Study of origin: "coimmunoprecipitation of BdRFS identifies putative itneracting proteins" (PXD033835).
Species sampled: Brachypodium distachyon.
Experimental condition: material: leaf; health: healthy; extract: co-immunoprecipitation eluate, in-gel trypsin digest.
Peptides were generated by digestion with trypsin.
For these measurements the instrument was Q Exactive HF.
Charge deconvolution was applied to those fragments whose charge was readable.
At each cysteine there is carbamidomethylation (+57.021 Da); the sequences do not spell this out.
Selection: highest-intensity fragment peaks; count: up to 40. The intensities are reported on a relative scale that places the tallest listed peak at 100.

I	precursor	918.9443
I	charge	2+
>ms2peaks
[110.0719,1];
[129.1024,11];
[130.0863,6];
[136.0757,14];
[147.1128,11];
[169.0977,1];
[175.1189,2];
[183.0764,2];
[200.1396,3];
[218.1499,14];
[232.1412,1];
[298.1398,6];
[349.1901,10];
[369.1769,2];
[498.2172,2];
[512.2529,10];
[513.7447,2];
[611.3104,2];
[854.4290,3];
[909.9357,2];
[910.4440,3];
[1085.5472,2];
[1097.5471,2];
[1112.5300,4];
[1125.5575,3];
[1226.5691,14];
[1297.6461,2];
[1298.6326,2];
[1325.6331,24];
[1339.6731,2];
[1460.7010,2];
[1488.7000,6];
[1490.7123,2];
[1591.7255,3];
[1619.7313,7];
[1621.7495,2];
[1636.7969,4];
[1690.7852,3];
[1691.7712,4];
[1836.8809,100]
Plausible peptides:
1. [+42.0106]-SAPAELSREENVYMAK | firm, 99%
Mods: acetylation on the N-terminus
Molecular formula: C78H125N21O28S
Monoisotopic mass: 1835.8724 Da
Backbone bonds with an ion: 12 of 15
Protein: GF14g protein (LOC100824144, I1IYI7)
Residues: 2-17
Neutral mass: 1835.874 Da
Explained peaks:
147.1128 y1
218.1499 y2
349.1901 y3
512.2529 y4
1339.6731 y11
1636.7969 y14
298.1398 b3
369.1769 b4
498.2172 b5
611.3104 b6
854.4290 b8
1112.5300 b10
1226.5691 b11
1325.6331 b12
1488.7000 b13
1619.7313 b14
1690.7852 b15
129.1024 y1-H2O
130.0863 y1-NH3
200.1396 y2-H2O
183.0764 b2-H2O
1297.6461 a12
1460.7010 a13
909.9357 prec-H2O++
1836.8809 prec
169.0977 internal AP
136.0757 imm Y
910.4440 prec-H2O++ iso1